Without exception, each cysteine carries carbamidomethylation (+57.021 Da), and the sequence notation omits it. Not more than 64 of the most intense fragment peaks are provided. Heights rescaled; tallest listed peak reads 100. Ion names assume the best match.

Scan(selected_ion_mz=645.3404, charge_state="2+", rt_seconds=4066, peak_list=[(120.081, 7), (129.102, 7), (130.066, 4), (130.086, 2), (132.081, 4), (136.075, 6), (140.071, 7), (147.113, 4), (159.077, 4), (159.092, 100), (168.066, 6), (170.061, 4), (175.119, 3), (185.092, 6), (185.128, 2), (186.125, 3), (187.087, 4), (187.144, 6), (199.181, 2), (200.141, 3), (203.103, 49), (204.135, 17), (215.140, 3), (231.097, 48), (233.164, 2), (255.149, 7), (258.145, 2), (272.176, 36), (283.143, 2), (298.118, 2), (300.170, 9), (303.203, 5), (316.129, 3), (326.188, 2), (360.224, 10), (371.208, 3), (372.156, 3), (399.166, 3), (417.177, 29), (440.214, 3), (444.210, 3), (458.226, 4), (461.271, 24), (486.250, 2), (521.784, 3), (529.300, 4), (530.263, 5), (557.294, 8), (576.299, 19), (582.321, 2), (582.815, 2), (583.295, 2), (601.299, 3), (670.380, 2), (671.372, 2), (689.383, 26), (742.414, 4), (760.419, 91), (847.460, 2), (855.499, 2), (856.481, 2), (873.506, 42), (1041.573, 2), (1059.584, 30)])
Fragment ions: 159.092 = imm W, 760.419 = y8, 203.103 = a2, 231.097 = b2, 873.506 = y9, 272.176 = int. WI-CO, 1059.584 = y10, 417.177 = b3, 689.383 = y7, 461.271 = y5, 576.299 = y6, 204.135 = y2, 360.224 = y4, 300.170 = int. WI, 129.102 = y1-H2O, 303.203 = y3, 530.263 = b4, 147.113 = y1, 742.414 = y8-H2O, 159.077 = int. TG, 371.208 = int. WIA, 521.784 = y10-NH3++, 399.166 = b3-H2O, 316.129 = int. EW, 601.299 = b5, 186.125 = y2-H2O, 298.118 = int. EW-H2O, 1041.573 = y10-H2O, 671.372 = y7-H2O, 855.499 = y9-H2O, 258.145 = int. TGV, 856.481 = y9-NH3, 185.128 = int. IA, 130.086 = y1-NH3
Candidate: TEWIALDTGVGK, very high
PTMs: none
Chemical formula: C58H92N14O19
Calculated monoisotopic mass: 1288.6663 Da
Precursor error: -0.1 ppm
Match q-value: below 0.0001

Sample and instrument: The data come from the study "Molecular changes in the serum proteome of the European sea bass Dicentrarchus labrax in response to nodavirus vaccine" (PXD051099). Organism(s): Dicentrarchus labrax. Experimental condition: material: blood serum. Proteins were cut into peptides with trypsin. Data were collected on Orbitrap Exploris 480.